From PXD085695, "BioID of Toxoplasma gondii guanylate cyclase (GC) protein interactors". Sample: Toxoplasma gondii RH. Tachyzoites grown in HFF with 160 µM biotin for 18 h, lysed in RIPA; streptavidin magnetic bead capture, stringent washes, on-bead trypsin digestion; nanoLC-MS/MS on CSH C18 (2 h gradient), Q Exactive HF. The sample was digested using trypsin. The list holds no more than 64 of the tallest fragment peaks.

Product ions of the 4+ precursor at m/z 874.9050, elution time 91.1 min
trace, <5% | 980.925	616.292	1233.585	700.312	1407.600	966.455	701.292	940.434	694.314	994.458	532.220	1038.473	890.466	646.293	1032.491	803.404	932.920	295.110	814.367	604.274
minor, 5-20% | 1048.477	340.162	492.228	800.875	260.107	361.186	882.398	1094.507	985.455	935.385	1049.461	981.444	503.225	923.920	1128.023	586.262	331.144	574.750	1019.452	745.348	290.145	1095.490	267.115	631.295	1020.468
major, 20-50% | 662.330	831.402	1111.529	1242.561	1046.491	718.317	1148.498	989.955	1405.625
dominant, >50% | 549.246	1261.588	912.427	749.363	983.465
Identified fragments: 260.107: internal MQ, 267.115: internal YM-CO, 290.145: y2, 295.110: internal YM, 331.144: internal MQA, 340.162: internal PGGQ, 361.186: y3, 492.228: y4, 503.225: internal PGGQY, 532.220: y5-NH3, 549.246: y5, 574.750: b10^2+, 604.274: internal PGGQYT, 616.292: b6, 631.295: b11^2+, 662.330: y6, 694.314: y12-H2O^2+, 749.363: y7, 800.875: b15^2+, 882.398: b8, 912.427: y8, 923.920: b17-H2O^2+, 932.920: b17^2+, 940.434: y16-NH3^2+, 981.444: b18-NH3^2+, 983.465: y9, 989.955: b18^2+, 1019.452: b9, 1046.491: b19^2+, 1094.507: y10-NH3, 1111.529: y10, 1128.023: b20^2+, 1148.498: b10, 1233.585: a11, 1242.561: y11, 1261.588: b11, 1405.625: y12
Best hit: NVSSEVHEHEIPGGQYTNLYMQAYSLGMADR
Chance of being right: 99%
Error: +2.4 ppm
Intensity explained: 82%
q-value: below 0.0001
From protein: pyruvate carboxylase (BN1205_032410, V4YQK1)
Location: 1070-1100
Species: Toxoplasma gondii
Neutral mass: 3495.591 Da